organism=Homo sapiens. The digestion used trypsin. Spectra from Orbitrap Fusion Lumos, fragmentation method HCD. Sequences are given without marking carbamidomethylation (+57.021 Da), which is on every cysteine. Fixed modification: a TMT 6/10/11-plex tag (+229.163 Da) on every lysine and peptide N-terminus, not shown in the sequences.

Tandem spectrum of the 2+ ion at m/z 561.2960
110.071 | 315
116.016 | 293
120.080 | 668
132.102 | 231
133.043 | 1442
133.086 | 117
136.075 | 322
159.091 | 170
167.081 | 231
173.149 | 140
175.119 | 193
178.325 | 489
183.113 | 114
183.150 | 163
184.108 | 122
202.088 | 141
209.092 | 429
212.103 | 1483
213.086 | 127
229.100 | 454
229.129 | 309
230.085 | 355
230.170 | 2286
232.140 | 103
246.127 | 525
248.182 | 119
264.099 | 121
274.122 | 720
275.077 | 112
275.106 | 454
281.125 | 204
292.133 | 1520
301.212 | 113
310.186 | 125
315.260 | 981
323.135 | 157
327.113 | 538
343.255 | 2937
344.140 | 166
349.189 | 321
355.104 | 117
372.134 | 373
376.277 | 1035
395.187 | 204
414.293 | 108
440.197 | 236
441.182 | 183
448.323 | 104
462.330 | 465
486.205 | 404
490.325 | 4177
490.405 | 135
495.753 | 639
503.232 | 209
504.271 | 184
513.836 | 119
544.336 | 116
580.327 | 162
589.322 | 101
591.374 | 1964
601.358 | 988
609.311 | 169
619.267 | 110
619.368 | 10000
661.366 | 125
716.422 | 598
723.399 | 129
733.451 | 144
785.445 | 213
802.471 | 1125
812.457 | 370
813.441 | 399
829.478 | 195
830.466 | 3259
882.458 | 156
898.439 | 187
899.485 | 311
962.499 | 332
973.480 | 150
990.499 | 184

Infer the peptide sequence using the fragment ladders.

Charge 2+ and m/z 561.2960 put the neutral mass of the precursor at 1120.577 Da.

The y series goes from the C-terminus, and its starting value is water plus a proton (19.018):
y1 132.102: +113.084 = L/I
y2 292.133: +160.031 = C(+57.02)
y4 503.232: +211.099 = possibly N + P (order not shown)
Remaining mass between the last y ion and MH+: 618.35 = an unread stretch

b ladder as read from the N-terminus, with a proton (1.007) as the base:
b1 343.255: +342.248 = L/I with the terminal +229.16
b2 490.325: +147.070 = F
b3 619.368: +129.043 = E
b4 716.422: +97.054 = P
b5 830.466: +114.044 = N
b6 990.499: +160.033 = C(+57.02)
End of the b ladder to MH+ - H2O: 113.08 = L/I

Calculated mass 1120.579 Da; matched peptide IFEPNCL. The ladders do not distinguish L from I.

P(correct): 0.99
Marked peaks:
- 120.080: immonium F
- 132.102: y1+
- 133.043: immonium C(cam)
- 184.108: int PN-CO
- 212.103: int PN
- 230.170: tag ion
- 274.122: y2-H2O+
- 292.133: y2+
- 315.260: a1+
- 343.255: b1+
- 372.134: int PNC
- 462.330: a2+
- 486.205: y4-NH3+
- 490.325: b2+
- 503.232: y4+
- 591.374: a3+
- 601.358: b3-H2O+
- 619.368: b3+
- 716.422: b4+
- 802.471: a5+
- 812.457: b5-H2O+
- 813.441: b5-NH3+
- 830.466: b5+
- 962.499: a6+
- 973.480: b6-NH3+
- 990.499: b6+